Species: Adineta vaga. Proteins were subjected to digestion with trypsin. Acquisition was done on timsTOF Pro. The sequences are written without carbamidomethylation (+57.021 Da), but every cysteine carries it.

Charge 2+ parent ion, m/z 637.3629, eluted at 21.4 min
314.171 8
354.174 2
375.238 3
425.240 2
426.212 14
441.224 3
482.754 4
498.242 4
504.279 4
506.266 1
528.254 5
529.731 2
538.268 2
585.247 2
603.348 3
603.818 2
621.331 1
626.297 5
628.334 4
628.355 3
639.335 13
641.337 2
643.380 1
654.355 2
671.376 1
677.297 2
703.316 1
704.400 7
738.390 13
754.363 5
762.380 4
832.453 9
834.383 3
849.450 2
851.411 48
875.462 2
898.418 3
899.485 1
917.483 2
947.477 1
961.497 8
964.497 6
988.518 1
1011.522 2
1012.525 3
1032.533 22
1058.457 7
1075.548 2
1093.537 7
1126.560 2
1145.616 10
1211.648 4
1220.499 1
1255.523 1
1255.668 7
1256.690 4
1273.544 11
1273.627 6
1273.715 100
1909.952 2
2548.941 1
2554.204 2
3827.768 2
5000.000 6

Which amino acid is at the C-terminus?
R, arginine.

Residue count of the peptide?
A total of 11 residues.

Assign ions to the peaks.
375.238 y3+
425.240 b4-NH3+
504.279 y4+
603.348 y5+
628.355 p-H2O++
643.380 a6+
654.355 b6-NH3+
671.376 b6+
704.400 y6+
832.453 y7+
899.485 b8+
961.497 y8+
1032.533 y9+
1145.616 y10+
1273.715 p+

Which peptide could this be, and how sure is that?
1. KLAEQTVELSR (prob. 99%)

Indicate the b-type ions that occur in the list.
b6 and b8.

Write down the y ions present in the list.
y3, y4, y5, y6, y7, y8, y9 and y10.

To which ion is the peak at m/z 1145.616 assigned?
m/z 1145.616 is identified as y10+, representing the last 10 residues (LAEQTVELSR), charge 1+.

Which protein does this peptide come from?
Lea-1B' (D4NWG0), residues 287 to 297 (shared; other genes: 4).